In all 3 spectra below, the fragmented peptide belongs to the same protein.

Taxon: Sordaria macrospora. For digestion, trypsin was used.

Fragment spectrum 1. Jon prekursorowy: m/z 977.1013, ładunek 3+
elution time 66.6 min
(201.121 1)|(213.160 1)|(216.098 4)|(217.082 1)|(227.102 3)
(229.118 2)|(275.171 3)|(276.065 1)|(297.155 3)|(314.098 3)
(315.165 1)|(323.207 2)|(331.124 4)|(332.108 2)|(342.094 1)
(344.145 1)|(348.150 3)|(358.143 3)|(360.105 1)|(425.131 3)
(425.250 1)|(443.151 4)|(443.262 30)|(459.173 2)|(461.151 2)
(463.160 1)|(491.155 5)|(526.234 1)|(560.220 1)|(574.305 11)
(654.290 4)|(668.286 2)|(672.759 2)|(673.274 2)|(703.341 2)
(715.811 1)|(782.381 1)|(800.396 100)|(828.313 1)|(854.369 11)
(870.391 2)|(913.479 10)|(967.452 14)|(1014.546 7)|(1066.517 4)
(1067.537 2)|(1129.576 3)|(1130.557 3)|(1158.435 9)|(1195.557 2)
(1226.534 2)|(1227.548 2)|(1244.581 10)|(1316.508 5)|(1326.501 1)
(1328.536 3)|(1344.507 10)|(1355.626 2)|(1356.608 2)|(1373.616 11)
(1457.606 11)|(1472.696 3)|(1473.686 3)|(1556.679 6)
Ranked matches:
1. SQDC[Carbamidomethyl]PPKDDDWLVEDDTLPEMPAGAK - 99%
Fragment annotation:
ion	m/z
y8	800.40
y5	443.26
y6	574.31
y13	1373.62
b12	1457.61
y9	913.48
b11	1344.51
y12	1244.58
b10	1158.44
y10	1014.55
b13	1556.68
b4	491.16
b3	331.12
b2	216.10
y14 isotope	1473.69
internal PE	227.10
internal PEM	358.14
y14	1472.70
internal PAGA	297.16
b3-17	314.10
y3	275.17
y13-18	1355.63
internal PPK	323.21
internal PPKDDD	668.29
y12-17	1227.55
b11^2+	672.76
internal VE	229.12
internal DDT	332.11
y13-17	1356.61
internal EDDT	461.15
y7	703.34
internal VEDD	459.17
internal VED	344.15
internal PEMPA	526.23
internal EDD	360.11
a4	463.16
y8-18	782.38
b11-18	1326.50
internal LV	213.16
internal EDD-18	342.09
y2-17	201.12
internal DC[Carbamidomethyl]	276.07
internal DT	217.08

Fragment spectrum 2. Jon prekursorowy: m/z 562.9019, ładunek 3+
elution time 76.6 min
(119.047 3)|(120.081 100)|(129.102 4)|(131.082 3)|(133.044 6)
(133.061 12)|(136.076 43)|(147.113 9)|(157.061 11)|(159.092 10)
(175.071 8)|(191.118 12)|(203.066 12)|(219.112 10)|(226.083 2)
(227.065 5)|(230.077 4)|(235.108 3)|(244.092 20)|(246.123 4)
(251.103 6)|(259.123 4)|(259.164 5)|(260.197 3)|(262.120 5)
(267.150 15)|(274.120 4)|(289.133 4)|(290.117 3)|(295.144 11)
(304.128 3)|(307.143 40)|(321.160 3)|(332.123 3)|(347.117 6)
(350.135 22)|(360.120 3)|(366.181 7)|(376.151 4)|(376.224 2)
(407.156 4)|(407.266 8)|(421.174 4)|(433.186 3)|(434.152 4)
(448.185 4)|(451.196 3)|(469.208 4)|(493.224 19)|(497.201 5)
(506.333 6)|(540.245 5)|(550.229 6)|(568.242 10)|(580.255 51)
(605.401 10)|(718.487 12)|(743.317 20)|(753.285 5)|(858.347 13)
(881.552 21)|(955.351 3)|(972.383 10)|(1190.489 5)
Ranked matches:
1. SDFFAFNDYSWC[Carbamidomethyl]K - 99%
Fragment annotation:
ion	m/z
immonium F	120.08
y4	580.26
immonium Y	136.08
y2	307.14
b3	350.14
y5	743.32
y3	493.22
internal FF-28	267.15
y6	858.35
b2	203.07
internal FA-28	191.12
internal FF	295.14
b5	568.24
immonium W	159.09
y7	972.38
internal FA	219.11
y1	147.11
a2	175.07
internal FFA	366.18
internal YS	251.10
internal WC[Carbamidomethyl]	347.12
immonium C(cam)	133.04
b5-18	550.23
internal FN	262.12
y9	1190.49
b4	497.20
a5	540.25
y2-18	289.13
internal SW	274.12
a4	469.21
internal ND	230.08
internal AFND	448.19
y1-18	129.10
internal SWC[Carbamidomethyl]	434.15
internal SW-28	246.12
y7-17	955.35
y2-17	290.12
b3-18	332.12

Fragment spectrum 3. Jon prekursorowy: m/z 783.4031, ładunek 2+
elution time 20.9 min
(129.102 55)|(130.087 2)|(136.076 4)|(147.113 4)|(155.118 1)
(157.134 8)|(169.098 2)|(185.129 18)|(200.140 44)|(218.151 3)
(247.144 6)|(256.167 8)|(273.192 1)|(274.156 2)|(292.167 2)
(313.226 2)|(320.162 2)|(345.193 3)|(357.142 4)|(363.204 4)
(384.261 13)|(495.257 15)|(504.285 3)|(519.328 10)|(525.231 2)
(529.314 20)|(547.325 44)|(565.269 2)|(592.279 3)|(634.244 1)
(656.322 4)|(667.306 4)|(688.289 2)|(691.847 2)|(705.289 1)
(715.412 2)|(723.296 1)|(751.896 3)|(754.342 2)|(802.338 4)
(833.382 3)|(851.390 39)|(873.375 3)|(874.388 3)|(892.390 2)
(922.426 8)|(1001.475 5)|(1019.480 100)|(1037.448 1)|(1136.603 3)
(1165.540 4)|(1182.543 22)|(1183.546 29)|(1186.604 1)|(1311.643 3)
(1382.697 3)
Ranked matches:
1. ALAKYPAPSGDGGYAK - 99%
Fragment annotation:
ion	m/z
y11	1019.48
y1-18	129.10
b5	547.33
y2-18	200.14
y9	851.39
y12 isotope	1183.55
y12	1182.54
b5-18	529.31
b2	185.13
y5	495.26
b4	384.26
a5	519.33
y10	922.43
a2	157.13
b3	256.17
y11-18	1001.48
y3-18	363.20
internal PSGD	357.14
immonium Y	136.08
y7	667.31
y1	147.11
y2	218.15
y6-18	592.28
y9-18	833.38
y8	754.34
internal PAPSGD	525.23
internal PA	169.10
b7	715.41
internal LAK	313.23
internal KY	292.17
y1-17	130.09

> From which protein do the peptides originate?
1,3-beta-glucanosyltransferase (SMACR_00788, A0A8S9A0L5).

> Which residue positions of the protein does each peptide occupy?
SDFFAFNDYSWCK (223-235), ALAKYPAPSGDGGYAK (332-347), SQDCPPKDDDWLVEDDTLPEMPAGAK (351-376).

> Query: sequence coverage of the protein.
They account for 55 of the protein's 461 residues (12%).